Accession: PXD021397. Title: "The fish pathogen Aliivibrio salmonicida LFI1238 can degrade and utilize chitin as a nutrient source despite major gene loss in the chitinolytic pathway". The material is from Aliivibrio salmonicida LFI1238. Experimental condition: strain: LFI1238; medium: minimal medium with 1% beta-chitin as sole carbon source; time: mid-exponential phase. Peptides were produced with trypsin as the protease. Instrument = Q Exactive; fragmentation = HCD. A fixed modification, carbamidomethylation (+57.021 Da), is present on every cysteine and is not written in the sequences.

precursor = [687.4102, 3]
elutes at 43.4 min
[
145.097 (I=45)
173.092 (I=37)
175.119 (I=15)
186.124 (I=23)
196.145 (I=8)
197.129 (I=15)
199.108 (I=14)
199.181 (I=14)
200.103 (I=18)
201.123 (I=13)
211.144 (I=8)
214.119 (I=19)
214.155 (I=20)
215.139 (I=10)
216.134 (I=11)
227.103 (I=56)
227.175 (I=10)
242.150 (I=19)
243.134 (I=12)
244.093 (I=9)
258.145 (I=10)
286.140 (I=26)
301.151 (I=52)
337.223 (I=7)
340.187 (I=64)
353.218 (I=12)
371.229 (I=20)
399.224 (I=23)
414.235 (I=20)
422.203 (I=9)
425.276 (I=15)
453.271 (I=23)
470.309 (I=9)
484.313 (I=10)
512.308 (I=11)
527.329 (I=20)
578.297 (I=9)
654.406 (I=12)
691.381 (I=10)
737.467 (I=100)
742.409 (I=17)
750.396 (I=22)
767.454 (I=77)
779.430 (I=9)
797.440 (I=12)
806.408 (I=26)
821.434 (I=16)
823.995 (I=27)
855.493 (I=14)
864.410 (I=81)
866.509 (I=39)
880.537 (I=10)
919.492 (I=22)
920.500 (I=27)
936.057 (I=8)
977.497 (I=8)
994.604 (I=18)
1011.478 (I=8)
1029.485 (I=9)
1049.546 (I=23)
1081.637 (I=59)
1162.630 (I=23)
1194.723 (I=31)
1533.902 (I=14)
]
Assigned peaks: 175.119 (y1); 470.309 (y4); 527.329 (y5); 737.467 (y7); 994.604 (y9); 1081.637 (y10); 654.406 (y12++); 823.995 (y15++); 880.537 (y16++); 173.092 (b2); 301.151 (b3); 414.235 (b4); 1533.902 (b14); 767.454 (b14++); 936.057 (y17-NH3++); 145.097 (a2); 197.129 (internal PV); 199.108 (internal PE-CO); 199.181 (internal IL-CO); 200.103 (internal AQ); 201.123 (internal IS); 211.144 (internal LP); 214.155 (internal QI-CO); 215.139 (internal EI-CO); 216.134 (internal SK); 227.103 (internal PE); 227.175 (internal IL); 242.150 (internal QI); 243.134 (internal EI); 258.145 (internal KE); 340.187 (internal LPE); 353.218 (internal GPVV); 453.271 (internal ILPE)
Proposed sequence: TAQILPEIISKEPLGPVVR
Estimated confidence: 99%
Mods: none
Formula: C94H162N24O27
Mass error: +2.3 ppm
Share of listed intensity explained: 59%
Backbone bonds with an ion: 10 of 18
Source protein: General L-amino acid-binding periplasmic protein (aapJ, B6EHS9)
Protein positions: 216-234
Precursor neutral mass: 2059.209 Da